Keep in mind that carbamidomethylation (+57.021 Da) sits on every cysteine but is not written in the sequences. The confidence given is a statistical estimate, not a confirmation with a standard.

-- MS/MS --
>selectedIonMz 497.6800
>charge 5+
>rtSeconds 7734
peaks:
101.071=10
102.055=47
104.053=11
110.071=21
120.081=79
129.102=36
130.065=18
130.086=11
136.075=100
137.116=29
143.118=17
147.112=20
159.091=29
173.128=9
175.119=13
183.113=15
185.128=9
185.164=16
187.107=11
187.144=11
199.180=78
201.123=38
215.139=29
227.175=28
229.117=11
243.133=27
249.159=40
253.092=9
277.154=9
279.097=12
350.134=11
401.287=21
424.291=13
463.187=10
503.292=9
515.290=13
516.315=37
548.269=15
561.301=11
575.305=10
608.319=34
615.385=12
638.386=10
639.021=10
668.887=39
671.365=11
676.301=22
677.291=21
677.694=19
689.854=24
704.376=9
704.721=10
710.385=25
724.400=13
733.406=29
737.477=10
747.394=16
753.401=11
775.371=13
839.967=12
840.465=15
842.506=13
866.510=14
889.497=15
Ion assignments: y1+ +R (175.119); y3+ +LI (401.287); y4+ +D (516.315); y5+ +V (615.385); y7+ +QV (842.506); y12++ (668.887); y13++ +E (733.406); y15++ +NV (839.967); y16++ +V (889.497); y17+++ +H (639.021); y19+++ +VN(deam) (710.385); y20+++ +E (753.401); b2+ +IL (227.175); y13-H2O++ (724.400); a2+ (199.180); immonium Q (101.071); immonium E (102.055); immonium H (110.071); y15++ M+1 (840.465)
Top hit: ILEVN(deam)HVNVEGATHKQVVDLIR
Conf.: about even
Lower-ranked matches: ILEVNHVNVEGATHKQVVDLIR picked at isotope +1, about even
Deamidation and a 13C precursor both add about 1 Da.
Source protein: Sorting nexin-27 (SNX27, Q96L92)
Position in protein: 101-122
Organism: Homo sapiens
Observed mass: 2483.364 Da

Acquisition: Derived from Homo sapiens. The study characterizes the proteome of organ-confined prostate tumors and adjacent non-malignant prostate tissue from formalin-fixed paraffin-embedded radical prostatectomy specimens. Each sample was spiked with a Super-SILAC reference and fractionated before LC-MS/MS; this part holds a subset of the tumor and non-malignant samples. Protein cleavage by trypsin. Fragment ions were generated by HCD.